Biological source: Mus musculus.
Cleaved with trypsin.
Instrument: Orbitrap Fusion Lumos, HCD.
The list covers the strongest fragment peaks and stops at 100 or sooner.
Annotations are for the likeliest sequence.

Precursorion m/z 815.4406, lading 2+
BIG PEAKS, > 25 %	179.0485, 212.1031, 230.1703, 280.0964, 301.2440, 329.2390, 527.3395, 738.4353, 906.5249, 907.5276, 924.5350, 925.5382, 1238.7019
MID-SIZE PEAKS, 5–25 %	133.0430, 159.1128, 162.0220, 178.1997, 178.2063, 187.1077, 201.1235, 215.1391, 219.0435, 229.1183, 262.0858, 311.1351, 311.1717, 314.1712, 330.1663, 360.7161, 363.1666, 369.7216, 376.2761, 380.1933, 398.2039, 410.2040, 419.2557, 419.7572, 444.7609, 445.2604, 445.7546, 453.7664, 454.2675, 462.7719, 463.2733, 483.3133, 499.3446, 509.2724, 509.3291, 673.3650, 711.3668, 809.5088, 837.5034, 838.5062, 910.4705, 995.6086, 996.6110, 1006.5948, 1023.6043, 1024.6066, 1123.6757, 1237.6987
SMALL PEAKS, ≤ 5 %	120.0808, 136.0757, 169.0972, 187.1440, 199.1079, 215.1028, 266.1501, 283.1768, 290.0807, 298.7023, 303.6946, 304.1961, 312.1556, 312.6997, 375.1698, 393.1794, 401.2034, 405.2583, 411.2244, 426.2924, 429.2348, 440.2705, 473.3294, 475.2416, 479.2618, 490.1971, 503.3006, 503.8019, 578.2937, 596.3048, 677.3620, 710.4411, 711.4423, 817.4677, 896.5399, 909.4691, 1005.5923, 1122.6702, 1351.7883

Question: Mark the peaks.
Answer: {"179.0485": "y1 +C[Carbamidomethyl]", "280.0964": "y2 +T", "393.1794": "y3 +L", "329.2390": "b1 +[TMT6plex]-V", "426.2924": "b2 +P", "527.3395": "b3 +T", "738.4353": "b5 +PN", "837.5034": "b6 +V", "924.5350": "b7 +S", "1023.6043": "b8 +V", "1122.6702": "b9 +V", "1237.6987": "b10 +D", "262.0858": "y2-18", "375.1698": "y3-18", "490.1971": "y4-18", "509.3291": "b3-18", "906.5249": "b7-18", "1005.5923": "b8-18", "301.2440": "a1", "499.3446": "a3", "710.4411": "a5", "809.5088": "a6", "896.5399": "a7", "995.6086": "a8", "159.1128": "int VS-28", "169.0972": "int VS-18", "187.1077": "int VS", "187.1440": "int LT-28", "199.1079": "int PT", "201.1235": "int DL-28", "212.1031": "int PN", "215.1028": "int VD", "215.1391": "int LT", "229.1183": "int DL", "311.1717": "int PNV", "312.1556": "int DLT-18", "314.1712": "int VVD", "330.1663": "int DLT", "398.2039": "int PNVS", "401.2034": "int SVVD", "410.2040": "int PTPN", "429.2348": "int VDLT", "509.2724": "int PTPNV", "596.3048": "int PTPNVS", "133.0430": "C(cam) immonium", "230.1703": "intact tag"}

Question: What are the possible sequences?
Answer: [TMT6plex]-VPTPNVSVVDLTC[Carbamidomethyl]
Reliability: 0.99

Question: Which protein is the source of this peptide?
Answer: Glyceraldehyde-3-phosphate dehydrogenase, testis-specific (Gapdhs, Q64467), residues 339 to 351; it is shared, with other genes numbering 3.

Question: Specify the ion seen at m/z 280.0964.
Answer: Peak at m/z 280.0964, assigned y2: the last 2 residues (TC), charge 1+.

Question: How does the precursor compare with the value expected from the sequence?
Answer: Theory gives m/z 815.4396; the error is then +1.2 ppm.